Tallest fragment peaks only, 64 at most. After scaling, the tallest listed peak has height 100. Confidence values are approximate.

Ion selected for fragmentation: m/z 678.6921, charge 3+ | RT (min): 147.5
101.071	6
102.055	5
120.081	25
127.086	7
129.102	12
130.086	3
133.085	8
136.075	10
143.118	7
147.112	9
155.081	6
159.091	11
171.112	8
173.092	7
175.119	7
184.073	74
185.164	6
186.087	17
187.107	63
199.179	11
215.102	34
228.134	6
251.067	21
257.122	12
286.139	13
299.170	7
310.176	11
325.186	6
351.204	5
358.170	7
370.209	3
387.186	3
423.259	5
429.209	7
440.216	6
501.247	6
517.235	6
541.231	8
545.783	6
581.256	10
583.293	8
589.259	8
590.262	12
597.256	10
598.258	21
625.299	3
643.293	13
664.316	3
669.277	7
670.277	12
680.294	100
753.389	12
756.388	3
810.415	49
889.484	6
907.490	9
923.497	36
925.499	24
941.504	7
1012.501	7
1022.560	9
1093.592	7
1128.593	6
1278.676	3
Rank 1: DVATANAIGQAVLGGLC[Carbamidomethyl]LYK
How sure: 99%
PTMs: carbamidomethylation on C17 | Mass error: -3.5 ppm | Share of listed intensity explained: 40% | Source protein: Uncharacterized protein (D9Q98_000053, A0A9D4TXH2) | Location: 106-125 | Taxon: Chlorella vulgaris | Measured neutral mass: 2033.054 Da
Annotated peaks: {"Imm-Q": 101.071, "y(1)-18": 129.102, "y(1)-17": 130.086, "Imm-Y": 136.075, "y(1)": 147.112, "a(2)": 187.107, "b(2)": 215.102, "internal-LGG": 228.134, "internal-ANA": 257.122, "b(3)": 286.139, "internal-NAI": 299.170, "y(2)": 310.176, "internal-ATAN": 358.170, "internal-ANAI": 370.209, "b(4)": 387.186, "y(3)": 423.259, "b(5)-18": 440.216, "y(4)": 583.293, "b(7)-18": 625.299, "y(6)": 753.389, "b(8)": 756.388, "y(7)": 810.415, "y(8)": 923.497, "b(11)": 1012.501, "y(9)": 1022.560, "y(10)": 1093.592, "y(12)": 1278.676}

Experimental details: The sample was prepared from Chlorella vulgaris. Protein digestion was performed with trypsin. Mass spectrometer: Q Exactive. Fragmentation method: HCD.